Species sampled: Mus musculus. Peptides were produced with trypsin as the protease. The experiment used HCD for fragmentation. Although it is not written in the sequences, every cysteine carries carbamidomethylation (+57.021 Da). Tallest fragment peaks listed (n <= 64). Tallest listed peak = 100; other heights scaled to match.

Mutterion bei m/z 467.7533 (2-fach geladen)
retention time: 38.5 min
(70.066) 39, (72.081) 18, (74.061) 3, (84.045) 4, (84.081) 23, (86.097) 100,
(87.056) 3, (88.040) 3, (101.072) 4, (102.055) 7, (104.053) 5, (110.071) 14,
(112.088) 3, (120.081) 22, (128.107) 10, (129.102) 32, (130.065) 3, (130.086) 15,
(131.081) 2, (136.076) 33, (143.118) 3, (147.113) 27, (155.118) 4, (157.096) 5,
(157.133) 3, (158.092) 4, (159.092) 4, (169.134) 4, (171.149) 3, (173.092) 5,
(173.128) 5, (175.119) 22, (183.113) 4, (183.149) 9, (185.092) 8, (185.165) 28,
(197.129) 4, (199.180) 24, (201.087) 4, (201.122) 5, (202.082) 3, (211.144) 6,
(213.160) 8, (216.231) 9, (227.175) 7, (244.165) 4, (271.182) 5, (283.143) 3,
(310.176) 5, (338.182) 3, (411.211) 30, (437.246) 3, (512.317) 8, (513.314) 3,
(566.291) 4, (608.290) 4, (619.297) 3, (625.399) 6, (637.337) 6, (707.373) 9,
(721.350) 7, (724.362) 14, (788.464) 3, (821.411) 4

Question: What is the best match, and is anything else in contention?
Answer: LPSAEVYR
Est. probability: 99%

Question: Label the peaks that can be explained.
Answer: y1 +R = 175.119 | y2 +Y = 338.182 | y3 +V = 437.246 | y4 +E = 566.291 | y5 +A = 637.337 | y6 +S = 724.362 | y7 +P = 821.411 | y7^2+ = 411.211 | b2 +LP = 211.144 | y1-NH3 = 158.092 | a2 = 183.149 | int PS-CO = 157.096 | int AE-CO = 173.092 | int PS = 185.092 | int AE = 201.087 | imm(P) = 70.066 | imm(V) = 72.081 | imm(E-H2O) = 84.045 | imm(L/I) = 86.097 | imm(E) = 102.055 | imm(R-NH3) = 112.088 | imm(Y) = 136.076

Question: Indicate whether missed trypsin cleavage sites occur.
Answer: None.

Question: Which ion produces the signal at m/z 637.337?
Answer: m/z 637.337 represents y5, namely the last 5 residues (AEVYR), charge 1+.

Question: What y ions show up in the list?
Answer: y1, y2, y3, y4, y5, y6 and y7.

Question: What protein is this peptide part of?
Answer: Son of sevenless homolog 1 (Sos1, Q62245), residues 569 to 576.